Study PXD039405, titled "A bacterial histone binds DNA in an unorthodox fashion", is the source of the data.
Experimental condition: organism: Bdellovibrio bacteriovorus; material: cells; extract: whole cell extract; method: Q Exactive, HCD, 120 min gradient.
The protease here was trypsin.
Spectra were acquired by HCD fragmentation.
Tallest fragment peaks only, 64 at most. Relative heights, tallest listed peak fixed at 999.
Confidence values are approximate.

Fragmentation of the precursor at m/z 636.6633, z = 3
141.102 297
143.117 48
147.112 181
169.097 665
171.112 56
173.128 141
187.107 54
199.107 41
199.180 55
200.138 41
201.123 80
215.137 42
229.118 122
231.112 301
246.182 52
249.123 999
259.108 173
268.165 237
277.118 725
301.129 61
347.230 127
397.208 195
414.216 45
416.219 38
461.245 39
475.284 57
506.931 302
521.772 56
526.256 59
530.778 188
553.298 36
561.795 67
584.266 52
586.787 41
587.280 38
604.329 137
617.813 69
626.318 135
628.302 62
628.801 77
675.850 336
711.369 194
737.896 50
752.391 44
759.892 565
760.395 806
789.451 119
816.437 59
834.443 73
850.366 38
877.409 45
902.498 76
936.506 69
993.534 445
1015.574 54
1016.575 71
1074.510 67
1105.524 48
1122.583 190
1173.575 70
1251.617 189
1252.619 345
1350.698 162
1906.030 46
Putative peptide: EFIPAVEEGFK[Carbamidomethyl]EQTVK
How sure: good
Other possibilities: none close
Molecular formula: C87H134N20O28
Calculated monoisotopic mass: 1906.9676 Da
Mass error: +0.2 ppm
Bonds covered: 14 of 15
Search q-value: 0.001
Order taken from the database: E1-F2
Peak identities: y1 at 147.112, y2 at 246.182, y3 at 347.230, y4 at 475.284, y5 at 604.329, y6 at 789.451, y7 at 936.506, y8 at 993.534, y9 at 1122.583, y9²⁺ at 561.795, y10 at 1251.617, y10²⁺ at 626.318, y11 at 1350.698, y11²⁺ at 675.850, y12²⁺ at 711.369, y13²⁺ at 759.892, y13³⁺ at 506.931, y14²⁺ at 816.437, b2 at 277.118, y10-NH3²⁺ at 617.813, b2-H2O at 259.108, a2 at 249.123, internal PA-CO at 141.102, internal AV-CO at 143.117, internal PA at 169.097, internal AV at 171.112, internal TV-CO at 173.128, internal TV at 201.123, internal VE at 229.118, internal PAV at 268.165, internal PAVE at 397.208, y13²⁺ isotope at 760.395